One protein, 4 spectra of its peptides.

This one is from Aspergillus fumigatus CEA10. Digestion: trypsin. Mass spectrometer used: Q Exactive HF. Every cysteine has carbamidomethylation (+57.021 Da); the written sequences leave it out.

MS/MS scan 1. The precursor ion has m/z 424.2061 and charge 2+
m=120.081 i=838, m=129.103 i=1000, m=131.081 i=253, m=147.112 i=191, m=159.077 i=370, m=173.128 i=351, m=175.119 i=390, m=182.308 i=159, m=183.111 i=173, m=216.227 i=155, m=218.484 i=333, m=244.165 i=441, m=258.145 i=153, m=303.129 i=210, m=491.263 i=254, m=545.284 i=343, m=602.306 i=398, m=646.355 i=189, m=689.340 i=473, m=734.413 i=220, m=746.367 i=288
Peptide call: TGSGPSWR [0.99]
Ion assignments:
131.08 → a2
159.08 → b2
175.12 → y1
303.13 → b4
545.28 → y4
602.31 → y5
689.34 → y6
746.37 → y7

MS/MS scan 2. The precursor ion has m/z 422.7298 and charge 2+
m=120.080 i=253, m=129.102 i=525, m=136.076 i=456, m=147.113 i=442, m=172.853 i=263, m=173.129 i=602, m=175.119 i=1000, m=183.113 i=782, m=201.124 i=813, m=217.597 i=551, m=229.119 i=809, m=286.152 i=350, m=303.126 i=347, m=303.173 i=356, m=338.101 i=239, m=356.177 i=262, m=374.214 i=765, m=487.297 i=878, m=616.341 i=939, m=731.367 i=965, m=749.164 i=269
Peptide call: LDEIAQR [0.99]
Ion assignments:
175.12 → y1
201.12 → a2
229.12 → b2
286.15 → y2-17
303.17 → y2
374.21 → y3
487.30 → y4
616.34 → y5
731.37 → y6

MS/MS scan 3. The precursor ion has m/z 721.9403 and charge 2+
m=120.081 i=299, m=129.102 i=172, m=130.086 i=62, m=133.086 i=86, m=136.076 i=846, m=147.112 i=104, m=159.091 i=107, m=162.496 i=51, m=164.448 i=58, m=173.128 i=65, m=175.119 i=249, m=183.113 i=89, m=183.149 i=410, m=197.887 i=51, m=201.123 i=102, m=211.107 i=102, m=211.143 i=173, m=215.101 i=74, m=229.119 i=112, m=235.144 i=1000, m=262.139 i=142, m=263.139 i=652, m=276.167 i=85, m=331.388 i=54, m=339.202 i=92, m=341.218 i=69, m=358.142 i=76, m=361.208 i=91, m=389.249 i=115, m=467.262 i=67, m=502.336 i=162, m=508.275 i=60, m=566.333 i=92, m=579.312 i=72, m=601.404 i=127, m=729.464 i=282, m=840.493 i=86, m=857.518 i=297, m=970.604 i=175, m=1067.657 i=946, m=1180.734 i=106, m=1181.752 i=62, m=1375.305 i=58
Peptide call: YVLPLQQVILTR [0.99]
Ion assignments:
136.08 → Imm-Y
175.12 → y1
183.15 → int(LP-28)
211.14 → int(LP)
235.14 → a2
263.14 → b2
276.17 → y2
339.20 → int(PLQ)
341.22 → int(QVI)
389.25 → y3
467.26 → int(PLQQ)
502.34 → y4
566.33 → int(PLQQV)
601.40 → y5
729.46 → y6
840.49 → y7-17
857.52 → y7
970.60 → y8
1067.66 → y9
1180.73 → y10

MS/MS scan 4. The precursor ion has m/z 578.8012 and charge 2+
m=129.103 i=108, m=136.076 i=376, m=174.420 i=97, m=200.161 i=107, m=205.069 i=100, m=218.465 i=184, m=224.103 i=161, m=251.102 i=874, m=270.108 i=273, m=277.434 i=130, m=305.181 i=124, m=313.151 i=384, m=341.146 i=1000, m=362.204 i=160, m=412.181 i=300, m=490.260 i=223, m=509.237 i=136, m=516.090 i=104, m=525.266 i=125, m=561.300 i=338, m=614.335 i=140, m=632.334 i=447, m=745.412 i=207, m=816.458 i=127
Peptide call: (pyro)-QSAAALAAGQGTK [0.99]
Ion assignments:
129.10 → y1-18
270.11 → b3
305.18 → y3
313.15 → a4
341.15 → b4
412.18 → b5
490.26 → y5
525.27 → b6
561.30 → y6
632.33 → y7
745.41 → y8
816.46 → y9

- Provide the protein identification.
  Eukaryotic translation initiation factor 3 subunit A (tif32, Q4WJQ1).

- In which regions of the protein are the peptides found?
  QSAAALAAGQGTK (316-328), YVLPLQQVILTR (447-458), LDEIAQR (883-889), TGSGPSWR (935-942).

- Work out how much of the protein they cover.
  They cover 40 of 1051 residues (4%).